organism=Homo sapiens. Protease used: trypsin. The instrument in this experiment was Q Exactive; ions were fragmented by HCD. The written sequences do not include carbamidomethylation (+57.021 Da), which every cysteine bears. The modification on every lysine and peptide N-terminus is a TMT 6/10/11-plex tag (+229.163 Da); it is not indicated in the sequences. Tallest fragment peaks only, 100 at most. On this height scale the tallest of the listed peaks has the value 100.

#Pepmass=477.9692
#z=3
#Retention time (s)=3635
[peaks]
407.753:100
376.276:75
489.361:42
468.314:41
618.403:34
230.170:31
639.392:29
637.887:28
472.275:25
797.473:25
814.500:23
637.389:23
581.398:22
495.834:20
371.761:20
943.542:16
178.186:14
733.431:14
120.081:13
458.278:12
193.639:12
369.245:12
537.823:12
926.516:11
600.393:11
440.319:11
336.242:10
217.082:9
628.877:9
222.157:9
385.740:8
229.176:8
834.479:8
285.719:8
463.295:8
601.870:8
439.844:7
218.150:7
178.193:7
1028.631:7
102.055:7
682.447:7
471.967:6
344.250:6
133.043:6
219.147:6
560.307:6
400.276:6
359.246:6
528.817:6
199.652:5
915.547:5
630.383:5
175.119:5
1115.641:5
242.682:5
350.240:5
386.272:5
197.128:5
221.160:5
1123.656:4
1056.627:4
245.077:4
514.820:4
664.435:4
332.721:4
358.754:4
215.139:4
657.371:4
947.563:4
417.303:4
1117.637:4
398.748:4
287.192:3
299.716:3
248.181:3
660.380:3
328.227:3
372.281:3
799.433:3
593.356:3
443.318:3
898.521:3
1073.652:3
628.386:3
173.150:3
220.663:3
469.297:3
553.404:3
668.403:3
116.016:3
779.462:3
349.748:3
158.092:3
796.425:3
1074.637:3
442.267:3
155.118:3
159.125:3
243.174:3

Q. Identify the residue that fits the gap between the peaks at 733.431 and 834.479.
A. The peaks are 101.048 apart, matching threonine (T) with residue mass 101.048.

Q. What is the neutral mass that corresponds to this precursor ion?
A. A neutral mass of 1430.886 Da follows from (m/z − 1.00728) × 3.

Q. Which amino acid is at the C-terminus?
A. Lysine, K.

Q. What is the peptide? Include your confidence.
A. RVLTDELK (confidence 0.99)

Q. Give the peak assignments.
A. 376.276: y1; 489.361: y2; 618.403: y3; 733.431: y4; 834.479: y5; 947.563: y6; 386.272: b1; 193.639: b1^2; 243.174: b2^2; 299.716: b3^2; 350.240: b4^2; 814.500: b5; 407.753: b5^2; 943.542: b6; 472.275: b6^2; 1056.627: b7; 528.817: b7^2; 359.246: y1-17; 600.393: y3-18; 468.314: b2-17; 581.398: b3-17; 682.447: b4-17; 797.473: b5-17; 398.748: b5-18^2; 926.516: b6-17; 915.547: a6; 1028.631: a7; 471.967: prec-18^3; 197.128: internal LT-18; 215.139: internal LT; 217.082: internal TD; 245.077: internal DE; 102.055: immonium E; 230.170: intact tag